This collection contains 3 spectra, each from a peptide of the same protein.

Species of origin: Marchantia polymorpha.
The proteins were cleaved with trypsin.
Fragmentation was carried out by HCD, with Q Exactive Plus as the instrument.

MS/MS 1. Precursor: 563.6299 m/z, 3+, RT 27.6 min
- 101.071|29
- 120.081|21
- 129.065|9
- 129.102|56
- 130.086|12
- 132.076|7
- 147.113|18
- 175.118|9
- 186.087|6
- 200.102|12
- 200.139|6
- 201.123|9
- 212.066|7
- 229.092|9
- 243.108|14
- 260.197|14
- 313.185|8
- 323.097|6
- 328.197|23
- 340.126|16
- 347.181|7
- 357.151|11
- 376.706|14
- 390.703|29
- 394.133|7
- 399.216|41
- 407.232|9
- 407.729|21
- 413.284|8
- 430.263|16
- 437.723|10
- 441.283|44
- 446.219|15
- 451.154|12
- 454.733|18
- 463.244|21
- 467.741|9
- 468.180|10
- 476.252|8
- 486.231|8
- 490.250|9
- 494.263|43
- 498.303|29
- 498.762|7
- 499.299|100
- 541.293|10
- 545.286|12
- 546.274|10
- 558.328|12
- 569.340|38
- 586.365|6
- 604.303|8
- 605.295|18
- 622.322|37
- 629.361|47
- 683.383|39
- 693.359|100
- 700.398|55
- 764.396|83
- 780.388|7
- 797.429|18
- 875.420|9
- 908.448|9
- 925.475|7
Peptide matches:
- KAGAIGANNQAAQSM[+15.9949]LK (confidence 99%)
Peak annotations:
- 101.071|29 Q immonium
- 120.081|21 b3-H2O++
- 129.065|9 int AG
- 129.102|56 y1-H2O+
- 130.086|12 y1-NH3+
- 132.076|7 none
- 147.113|18 y1+
- 175.118|9 none
- 186.087|6 int AN
- 200.102|12 int QA
- 200.139|6 b2+
- 201.123|9 none
- 212.066|7 none
- 229.092|9 int NN
- 243.108|14 int NQ
- 260.197|14 y2+
- 313.185|8 int AGAI
- 323.097|6 none
- 328.197|23 b4+
- 340.126|16 none
- 347.181|7 y6++
- 357.151|11 int NNQ
- 376.706|14 none
- 390.703|29 b9-NH3++
- 394.133|7 none
- 399.216|41 b9++
- 407.232|9 y3+
- 407.729|21 none
- 413.284|8 a5+
- 430.263|16 y4-CH4SO+
- 437.723|10 y8-H2O++
- 441.283|44 b5+
- 446.219|15 none
- 451.154|12 none
- 454.733|18 b10-NH3++
- 463.244|21 b10++
- 467.741|9 none
- 468.180|10 none
- 476.252|8 y4-H2O+
- 486.231|8 none
- 490.250|9 b11-NH3++
- 494.263|43 y4+
- 498.303|29 b6+
- 498.762|7 b11++
- 499.299|100 none
- 541.293|10 none
- 545.286|12 none
- 546.274|10 none
- 558.328|12 y5-CH4SO+
- 569.340|38 b7+
- 586.365|6 none
- 604.303|8 none
- 605.295|18 y5-NH3+
- 622.322|37 y5+
- 629.361|47 y6-CH4SO+
- 683.383|39 b8+
- 693.359|100 y6+
- 700.398|55 y7-CH4SO+
- 764.396|83 y7+
- 780.388|7 none
- 797.429|18 b9+
- 875.420|9 y8-NH3+
- 908.448|9 b10-NH3+
- 925.475|7 b10+

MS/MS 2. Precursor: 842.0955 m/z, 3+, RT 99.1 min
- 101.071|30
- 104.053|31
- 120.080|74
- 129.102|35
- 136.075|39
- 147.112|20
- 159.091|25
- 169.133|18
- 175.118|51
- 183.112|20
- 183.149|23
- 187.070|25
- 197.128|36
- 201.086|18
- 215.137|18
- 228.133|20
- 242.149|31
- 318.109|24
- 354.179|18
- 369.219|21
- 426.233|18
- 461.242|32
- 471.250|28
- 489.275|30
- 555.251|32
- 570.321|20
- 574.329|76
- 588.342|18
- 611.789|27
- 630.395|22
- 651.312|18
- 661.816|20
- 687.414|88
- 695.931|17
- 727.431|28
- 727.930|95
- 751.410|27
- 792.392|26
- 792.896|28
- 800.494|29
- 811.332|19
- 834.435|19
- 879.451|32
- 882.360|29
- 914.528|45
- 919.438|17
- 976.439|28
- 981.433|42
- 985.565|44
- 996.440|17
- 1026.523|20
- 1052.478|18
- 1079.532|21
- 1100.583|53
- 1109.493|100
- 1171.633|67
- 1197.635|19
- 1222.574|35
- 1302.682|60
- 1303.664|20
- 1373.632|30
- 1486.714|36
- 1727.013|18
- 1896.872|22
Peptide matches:
- IDDHVAC[+57.0215]AVAGIMADANILINTAR (confidence 99%)
Peak annotations:
- 101.071|30 none
- 104.053|31 M immonium
- 120.080|74 none
- 129.102|35 none
- 136.075|39 none
- 147.112|20 none
- 159.091|25 none
- 169.133|18 none
- 175.118|51 y1+
- 183.112|20 none
- 183.149|23 none
- 187.070|25 int AD
- 197.128|36 none
- 201.086|18 none
- 215.137|18 none
- 228.133|20 int NI
- 242.149|31 int AVA
- 318.109|24 int MAD
- 354.179|18 none
- 369.219|21 none
- 426.233|18 none
- 461.242|32 y4+
- 471.250|28 none
- 489.275|30 none
- 555.251|32 b11++
- 570.321|20 none
- 574.329|76 y5+
- 588.342|18 none
- 611.789|27 b12++
- 630.395|22 none
- 651.312|18 b6+
- 661.816|20 none
- 687.414|88 y6+
- 695.931|17 none
- 727.431|28 none
- 727.930|95 none
- 751.410|27 none
- 792.392|26 none
- 792.896|28 none
- 800.494|29 y7+
- 811.332|19 b7+
- 834.435|19 none
- 879.451|32 none
- 882.360|29 b8+
- 914.528|45 y8+
- 919.438|17 b18++
- 976.439|28 none
- 981.433|42 b9+
- 985.565|44 y9+
- 996.440|17 none
- 1026.523|20 none
- 1052.478|18 b10+
- 1079.532|21 none
- 1100.583|53 y10+
- 1109.493|100 b11+
- 1171.633|67 y11+
- 1197.635|19 none
- 1222.574|35 b12+
- 1302.682|60 y12+
- 1303.664|20 none
- 1373.632|30 none
- 1486.714|36 none
- 1727.013|18 none
- 1896.872|22 none

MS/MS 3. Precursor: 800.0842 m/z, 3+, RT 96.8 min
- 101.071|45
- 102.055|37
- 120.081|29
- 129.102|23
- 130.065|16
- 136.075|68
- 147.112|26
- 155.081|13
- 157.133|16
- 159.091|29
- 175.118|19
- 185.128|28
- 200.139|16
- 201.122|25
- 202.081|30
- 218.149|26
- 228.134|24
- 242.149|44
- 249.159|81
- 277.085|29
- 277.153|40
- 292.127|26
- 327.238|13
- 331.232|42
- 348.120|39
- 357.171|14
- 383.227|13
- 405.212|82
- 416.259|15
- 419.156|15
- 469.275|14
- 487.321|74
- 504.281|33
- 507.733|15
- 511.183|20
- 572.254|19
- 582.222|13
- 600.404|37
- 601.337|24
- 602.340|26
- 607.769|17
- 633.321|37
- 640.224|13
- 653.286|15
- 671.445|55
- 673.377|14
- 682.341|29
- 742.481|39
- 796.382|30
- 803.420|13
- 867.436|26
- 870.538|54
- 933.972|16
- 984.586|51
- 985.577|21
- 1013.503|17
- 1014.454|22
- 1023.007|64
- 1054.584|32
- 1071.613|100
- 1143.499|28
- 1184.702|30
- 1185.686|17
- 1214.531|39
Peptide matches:
- LYQVEYAM[+15.9949]EAISNAGAAIGVLAK (confidence 99%)
Peak annotations:
- 101.071|45 Q immonium
- 102.055|37 E immonium
- 120.081|29 none
- 129.102|23 y1-H2O+
- 130.065|16 none
- 136.075|68 Y immonium
- 147.112|26 y1+
- 155.081|13 none
- 157.133|16 int AI-CO
- 159.091|29 none
- 175.118|19 none
- 185.128|28 int AI
- 200.139|16 y2-H2O+
- 201.122|25 y2-NH3+
- 202.081|30 int SN
- 218.149|26 y2+
- 228.134|24 int QV
- 242.149|44 int AIG
- 249.159|81 a2+
- 277.085|29 int M[+15.9949]E
- 277.153|40 b2+
- 292.127|26 int YQ
- 327.238|13 none
- 331.232|42 y3+
- 348.120|39 int AM[+15.9949]E
- 357.171|14 none
- 383.227|13 none
- 405.212|82 b3+
- 416.259|15 none
- 419.156|15 int AM[+15.9949]EA
- 469.275|14 none
- 487.321|74 y5+
- 504.281|33 b4+
- 507.733|15 none
- 511.183|20 int EYAM[+15.9949]
- 572.254|19 none
- 582.222|13 none
- 600.404|37 y6+
- 601.337|24 none
- 602.340|26 none
- 607.769|17 none
- 633.321|37 b5+
- 640.224|13 none
- 653.286|15 none
- 671.445|55 y7+
- 673.377|14 none
- 682.341|29 none
- 742.481|39 y8+
- 796.382|30 b6+
- 803.420|13 none
- 867.436|26 b7+
- 870.538|54 y10+
- 933.972|16 none
- 984.586|51 y11+
- 985.577|21 none
- 1013.503|17 none
- 1014.454|22 b8+
- 1023.007|64 none
- 1054.584|32 y12-NH3+
- 1071.613|100 y12+
- 1143.499|28 b9+
- 1184.702|30 y13+
- 1185.686|17 none
- 1214.531|39 b10+

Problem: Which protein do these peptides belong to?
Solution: Proteasome subunit alpha type (AXG93_3163s1050, A0A176VQG1).

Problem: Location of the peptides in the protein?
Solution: LYQVEYAMEAISNAGAAIGVLAK (18-40), IDDHVACAVAGIMADANILINTAR (68-91), KAGAIGANNQAAQSMLK (160-176).

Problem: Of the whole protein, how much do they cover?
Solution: They cover 26% of the protein, 64 of its 250 residues.